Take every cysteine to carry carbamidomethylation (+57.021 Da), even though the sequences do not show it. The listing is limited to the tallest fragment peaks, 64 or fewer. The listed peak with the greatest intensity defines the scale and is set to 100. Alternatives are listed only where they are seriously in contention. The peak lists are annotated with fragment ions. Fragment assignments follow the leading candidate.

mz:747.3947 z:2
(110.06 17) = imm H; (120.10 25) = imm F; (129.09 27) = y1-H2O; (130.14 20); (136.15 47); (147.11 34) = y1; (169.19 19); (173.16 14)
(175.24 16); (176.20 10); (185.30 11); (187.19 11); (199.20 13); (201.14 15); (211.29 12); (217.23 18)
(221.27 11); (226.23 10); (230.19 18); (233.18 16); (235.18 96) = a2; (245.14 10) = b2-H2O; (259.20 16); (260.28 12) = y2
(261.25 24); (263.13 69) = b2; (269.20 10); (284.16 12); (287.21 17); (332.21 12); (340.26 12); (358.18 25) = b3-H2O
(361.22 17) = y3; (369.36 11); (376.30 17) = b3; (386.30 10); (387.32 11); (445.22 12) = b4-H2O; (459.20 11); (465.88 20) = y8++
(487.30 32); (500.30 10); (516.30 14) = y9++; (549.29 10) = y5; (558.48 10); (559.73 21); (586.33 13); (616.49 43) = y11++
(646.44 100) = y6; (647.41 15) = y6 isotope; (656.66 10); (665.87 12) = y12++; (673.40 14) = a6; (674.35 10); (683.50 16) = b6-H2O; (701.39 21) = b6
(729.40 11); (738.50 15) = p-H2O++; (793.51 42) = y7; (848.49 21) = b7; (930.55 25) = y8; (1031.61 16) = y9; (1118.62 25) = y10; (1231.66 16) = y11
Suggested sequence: YVLSTHFPGMTIK
Conf.: 99%
Lower-ranked matches: none found
Chemical formula: C70H108N16O18S
Precursor mass error: +0.0 ppm
From protein: 5' nucleotidase, deoxy (Pyrimidine), cytosolic type C protein (NT5C) (SPN3US_0248, G5DEZ1)
Taxon: Salmonella phage
Observed mass: 1492.775 Da

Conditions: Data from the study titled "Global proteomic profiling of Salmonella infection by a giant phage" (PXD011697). The sample was obtained from Salmonella phage SPN3US. Recorded for this sample: material: cells; medium: M9CA medium with glucose. Proteins were digested with trypsin. Tandem mass spectra were obtained on Orbitrap Fusion Lumos. MS2 resolution: low (0.5 m/z tolerance).